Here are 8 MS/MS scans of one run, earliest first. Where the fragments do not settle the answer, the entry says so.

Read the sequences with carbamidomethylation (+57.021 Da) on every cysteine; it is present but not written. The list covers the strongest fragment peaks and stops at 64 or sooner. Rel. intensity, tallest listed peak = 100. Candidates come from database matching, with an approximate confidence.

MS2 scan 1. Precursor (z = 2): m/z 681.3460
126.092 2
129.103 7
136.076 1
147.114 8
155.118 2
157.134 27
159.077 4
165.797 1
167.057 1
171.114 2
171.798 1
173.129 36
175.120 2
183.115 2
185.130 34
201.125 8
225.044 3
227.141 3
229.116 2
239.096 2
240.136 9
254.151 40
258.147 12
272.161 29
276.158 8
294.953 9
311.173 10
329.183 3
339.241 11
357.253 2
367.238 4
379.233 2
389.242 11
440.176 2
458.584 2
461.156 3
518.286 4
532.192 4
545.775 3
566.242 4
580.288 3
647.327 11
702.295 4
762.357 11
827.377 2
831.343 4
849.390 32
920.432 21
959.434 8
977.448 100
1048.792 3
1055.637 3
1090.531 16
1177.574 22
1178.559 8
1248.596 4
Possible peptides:
* LASLGASDEEIEK - almost certain, 99%
Calculated mass: 1360.6722 Da
Error: +3.9 ppm
Backbone bonds with an ion: 12 of 12
Ions assigned: 129.103 is y1-H2O, 147.114 is y1, 157.134 is a2, 159.077 is int AS, 171.114 is int LG, 173.129 is int SL-CO, 183.115 is int SL-H2O, 185.130 is b2, 201.125 is int SL, 254.151 is b3-H2O, 258.147 is y2-H2O, 272.161 is b3, 276.158 is y2, 329.183 is int ASLG, 367.238 is b4-H2O, 389.242 is y3, 461.156 is int SDEE, 518.286 is y4, 545.775 is y10++, 647.327 is y5, 762.357 is y6, 849.390 is y7, 920.432 is y8, 959.434 is y9-H2O, 977.448 is y9, 1090.531 is y10, 1177.574 is y11, 1248.596 is y12

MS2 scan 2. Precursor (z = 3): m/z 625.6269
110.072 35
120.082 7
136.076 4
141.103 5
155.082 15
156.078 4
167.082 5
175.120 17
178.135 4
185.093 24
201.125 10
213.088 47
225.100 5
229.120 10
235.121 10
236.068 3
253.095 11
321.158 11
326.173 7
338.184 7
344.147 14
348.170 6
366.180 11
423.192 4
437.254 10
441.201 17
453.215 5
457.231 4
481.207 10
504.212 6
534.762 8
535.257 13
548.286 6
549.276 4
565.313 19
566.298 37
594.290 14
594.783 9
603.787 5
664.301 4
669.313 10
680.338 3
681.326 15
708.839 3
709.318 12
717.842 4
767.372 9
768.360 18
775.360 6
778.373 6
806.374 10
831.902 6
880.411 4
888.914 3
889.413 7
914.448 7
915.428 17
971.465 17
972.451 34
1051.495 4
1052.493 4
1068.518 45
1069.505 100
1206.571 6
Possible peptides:
* PDLDLDHPGFSDQ(deam)VYR - almost certain, 99%
Calculated mass: 1873.8483 Da
Error: +5.7 ppm
Backbone bonds with an ion: 14 of 15
Ions assigned: 110.072 is imm. H, 120.082 is imm. F, 136.076 is imm. Y, 155.082 is int PG, 175.120 is y1, 185.093 is a2, 201.125 is int DL-CO, 213.088 is b2, 225.100 is int DH-CO, 229.120 is int DL, 235.121 is int HP, 253.095 is int DH, 321.158 is y2-NH3, 326.173 is b3, 338.184 is y2, 344.147 is int DLD, 366.180 is int LDH, 423.192 is b4-H2O, 437.254 is y3, 441.201 is b4, 457.231 is int DLDL, 481.207 is int DLDH, 504.212 is int PGFSD, 535.257 is y9++, 548.286 is y4-H2O, 549.276 is y4-NH3, 566.298 is y4, 594.783 is y10-H2O++, 603.787 is y10++, 664.301 is y5-NH3, 669.313 is b6, 681.326 is y5, 708.839 is y12-H2O++, 717.842 is y12++, 768.360 is y6, 775.360 is y13++, 806.374 is b7, 831.902 is y14++, 880.411 is y15-H2O++, 889.413 is y15++, 915.428 is y7, 972.451 is y8, 1051.495 is y9-H2O, 1052.493 is y9-H2O isotope, 1069.505 is y9, 1206.571 is y10

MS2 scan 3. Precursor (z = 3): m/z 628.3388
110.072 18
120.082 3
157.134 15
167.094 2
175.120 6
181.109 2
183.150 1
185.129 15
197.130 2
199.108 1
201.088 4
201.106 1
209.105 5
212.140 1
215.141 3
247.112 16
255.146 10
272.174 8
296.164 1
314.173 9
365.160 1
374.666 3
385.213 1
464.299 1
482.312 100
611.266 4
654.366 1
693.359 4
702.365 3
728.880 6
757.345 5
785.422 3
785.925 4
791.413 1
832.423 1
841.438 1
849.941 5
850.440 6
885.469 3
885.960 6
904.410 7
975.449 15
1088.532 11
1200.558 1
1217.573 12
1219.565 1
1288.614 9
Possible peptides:
* IAEIAFQYRHGDPIPR - almost certain, 99%
Calculated mass: 1881.9850 Da
Error: +5.1 ppm
Backbone bonds with an ion: 10 of 15
Ions assigned: 110.072 is imm. H, 120.082 is imm. F, 157.134 is a2, 175.120 is y1, 185.129 is b2, 201.088 is int AE, 255.146 is y2-NH3, 272.174 is y2, 296.164 is b3-H2O, 314.173 is b3, 385.213 is int AEIA, 464.299 is y4-H2O, 482.312 is y4, 654.366 is y6, 693.359 is y11++, 728.880 is y12++, 785.422 is y13++, 785.925 is y13++ isotope, 791.413 is y7, 841.438 is y14-NH3++, 849.941 is y14++, 850.440 is y14++ isotope, 885.469 is y15++

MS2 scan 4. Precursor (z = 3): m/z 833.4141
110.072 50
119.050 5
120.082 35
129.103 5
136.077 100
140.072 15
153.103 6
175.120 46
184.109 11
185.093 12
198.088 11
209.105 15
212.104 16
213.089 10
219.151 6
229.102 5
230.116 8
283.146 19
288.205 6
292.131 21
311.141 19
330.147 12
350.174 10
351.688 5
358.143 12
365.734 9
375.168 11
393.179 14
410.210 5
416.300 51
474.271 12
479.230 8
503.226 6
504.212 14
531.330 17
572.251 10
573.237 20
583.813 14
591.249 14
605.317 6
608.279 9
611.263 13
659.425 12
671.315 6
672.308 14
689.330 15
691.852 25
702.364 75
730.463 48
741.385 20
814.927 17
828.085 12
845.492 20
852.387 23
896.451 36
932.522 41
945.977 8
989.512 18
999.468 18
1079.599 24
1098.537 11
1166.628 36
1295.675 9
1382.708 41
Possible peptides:
* QTYQSVYFVSESFSDAKDKLR - almost certain, 99%
Calculated mass: 2497.2125 Da
Error: +3.2 ppm
Backbone bonds with an ion: 19 of 20
Ions assigned: 120.082 is imm. F, 136.077 is imm. Y, 175.120 is y1, 212.104 is b2-H2O, 213.089 is b2-NH3, 230.116 is b2, 283.146 is int YF-CO, 288.205 is y2, 292.131 is int YQ, 311.141 is int YF, 350.174 is int SVY, 365.734 is y6++, 375.168 is b3-H2O, 393.179 is b3, 410.210 is int VYF, 416.300 is y3, 503.226 is b4-H2O, 504.212 is b4-NH3, 531.330 is y4, 583.813 is y10++, 591.249 is b5-NH3, 608.279 is b5, 659.425 is y5, 689.330 is b6-H2O, 691.852 is y12++, 730.463 is y6, 741.385 is y13++, 814.927 is y14++, 845.492 is y7, 852.387 is b7-H2O, 896.451 is y15++, 932.522 is y8, 945.977 is y16++, 989.512 is y17++, 999.468 is b8-H2O, 1079.599 is y9, 1098.537 is b9-H2O, 1166.628 is y10, 1295.675 is y11, 1382.708 is y12

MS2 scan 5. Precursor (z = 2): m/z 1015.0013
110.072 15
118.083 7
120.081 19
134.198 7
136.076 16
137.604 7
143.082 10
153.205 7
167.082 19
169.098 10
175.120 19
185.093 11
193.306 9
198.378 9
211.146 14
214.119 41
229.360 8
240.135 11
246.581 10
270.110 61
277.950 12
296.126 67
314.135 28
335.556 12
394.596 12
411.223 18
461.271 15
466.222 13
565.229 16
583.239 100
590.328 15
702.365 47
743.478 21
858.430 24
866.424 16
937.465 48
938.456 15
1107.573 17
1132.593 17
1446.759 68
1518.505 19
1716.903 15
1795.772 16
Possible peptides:
* PSEPGDPLEAVAFEEKEGK - highly likely, 90%
Calculated mass: 2027.9688 Da
Error: +9.5 ppm
Backbone bonds with an ion: 7 of 18
Ions assigned: 120.081 is imm. F, 167.082 is b2-H2O, 185.093 is b2, 211.146 is int PL, 270.110 is int PGD, 296.126 is b3-H2O, 314.135 is b3, 411.223 is int PLEA, 461.271 is y4, 565.229 is b6-H2O, 583.239 is b6, 858.430 is y16++, 866.424 is y7, 937.465 is y8, 1107.573 is y10, 1446.759 is y13

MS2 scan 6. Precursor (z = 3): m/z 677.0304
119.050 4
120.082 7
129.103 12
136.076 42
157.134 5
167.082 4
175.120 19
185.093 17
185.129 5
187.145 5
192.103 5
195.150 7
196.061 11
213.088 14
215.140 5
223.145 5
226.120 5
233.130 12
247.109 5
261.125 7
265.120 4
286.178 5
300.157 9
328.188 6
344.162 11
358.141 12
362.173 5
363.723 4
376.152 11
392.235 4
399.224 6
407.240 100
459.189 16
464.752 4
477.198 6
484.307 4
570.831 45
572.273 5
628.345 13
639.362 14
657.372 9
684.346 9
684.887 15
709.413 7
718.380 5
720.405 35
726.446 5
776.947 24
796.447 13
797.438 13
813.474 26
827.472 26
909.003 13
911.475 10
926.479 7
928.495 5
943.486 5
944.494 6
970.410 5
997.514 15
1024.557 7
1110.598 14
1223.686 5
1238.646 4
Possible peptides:
* DPYTLAIDVLDSPQAVRR - almost certain, 99%
Calculated mass: 2028.0640 Da
Error: +2.6 ppm
Backbone bonds with an ion: 11 of 17
Ions assigned: 136.076 is imm. Y, 157.134 is int LA-CO, 175.120 is y1, 185.093 is a2, 185.129 is int LA, 187.145 is int TL-CO, 213.088 is b2, 215.140 is int TL, 226.120 is int PQ, 233.130 is int PY-CO, 247.109 is int YT-H2O, 261.125 is int PY, 265.120 is int YT, 286.178 is int TLA, 300.157 is int AID, 328.188 is int IDV, 344.162 is int PYT-H2O, 358.141 is b3-H2O, 362.173 is int PYT, 363.723 is y6++, 376.152 is b3, 399.224 is int AIDV, 407.240 is y7++, 459.189 is b4-H2O, 464.752 is y8++, 477.198 is b4, 570.831 is y10++, 572.273 is b5-H2O, 628.345 is y11++, 684.887 is y12++, 709.413 is y6-NH3, 720.405 is y13++, 726.446 is y6, 776.947 is y14++, 796.447 is y7-NH3, 813.474 is y7, 827.472 is y15++, 909.003 is y16++, 911.475 is y8-NH3, 928.495 is y8, 1024.557 is y9-NH3, 1238.646 is y11-NH3

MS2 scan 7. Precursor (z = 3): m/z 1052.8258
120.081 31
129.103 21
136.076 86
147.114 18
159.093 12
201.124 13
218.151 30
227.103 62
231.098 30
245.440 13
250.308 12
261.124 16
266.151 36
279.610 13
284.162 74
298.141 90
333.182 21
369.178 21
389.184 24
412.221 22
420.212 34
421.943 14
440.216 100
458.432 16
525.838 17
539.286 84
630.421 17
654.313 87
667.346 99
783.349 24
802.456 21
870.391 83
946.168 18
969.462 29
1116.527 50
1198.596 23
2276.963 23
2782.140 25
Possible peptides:
* PEAAAVQPYQDQTYQSVYFVSESFSDAK isolated at M+1 - highly likely, 90%
Calculated mass: 3154.4407 Da
Backbone bonds with an ion: 15 of 27
Ions assigned: 120.081 is imm. F, 129.103 is y1-H2O, 136.076 is imm. Y, 147.114 is y1, 201.124 is y2-NH3, 218.151 is y2, 227.103 is b2, 261.124 is int PY, 298.141 is b3, 333.182 is y3, 369.178 is b4, 389.184 is int QPY, 412.221 is a5, 420.212 is y4, 440.216 is b5, 539.286 is b6, 654.313 is y6, 667.346 is b7, 783.349 is y7, 870.391 is y8, 969.462 is y9, 1116.527 is y10

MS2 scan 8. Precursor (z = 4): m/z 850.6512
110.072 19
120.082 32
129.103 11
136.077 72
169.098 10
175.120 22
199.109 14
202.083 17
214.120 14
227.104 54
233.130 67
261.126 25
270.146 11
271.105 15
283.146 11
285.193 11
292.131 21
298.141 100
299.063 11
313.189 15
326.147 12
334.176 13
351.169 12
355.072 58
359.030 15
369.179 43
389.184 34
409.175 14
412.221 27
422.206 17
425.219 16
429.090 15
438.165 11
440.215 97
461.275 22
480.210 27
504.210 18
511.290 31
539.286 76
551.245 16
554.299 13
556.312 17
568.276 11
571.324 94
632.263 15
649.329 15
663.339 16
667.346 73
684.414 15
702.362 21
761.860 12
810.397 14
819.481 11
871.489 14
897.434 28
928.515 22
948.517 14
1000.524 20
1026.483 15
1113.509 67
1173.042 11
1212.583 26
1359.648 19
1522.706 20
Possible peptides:
* PEAAAVQPYQDQTYQSVYFVSESFSDAKDK isolated at M+1 - more likely than not, 80%
Ions assigned: 120.082 is imm. F, 129.103 is y1-H2O, 136.077 is imm. Y, 199.109 is a2, 214.120 is int AAA, 227.104 is b2, 233.130 is int PY-CO, 261.126 is int PY, 270.146 is a3, 292.131 is int YQ, 298.141 is b3, 313.189 is int AAAV, 334.176 is int FVS, 351.169 is b4-H2O, 369.179 is b4, 389.184 is int QPY, 412.221 is a5, 422.206 is b5-H2O, 440.215 is b5, 461.275 is y4, 480.210 is int TYQS, 504.210 is int PYQD, 511.290 is a6, 539.286 is b6, 649.329 is b7-H2O, 663.339 is y6, 667.346 is b7, 761.860 is y13++, 810.397 is y7, 897.434 is y8, 1026.483 is y9, 1113.509 is y10, 1212.583 is y11, 1359.648 is y12, 1522.706 is y13

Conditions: The sample originates from Homo sapiens. MS/MS fragmentation: HCD.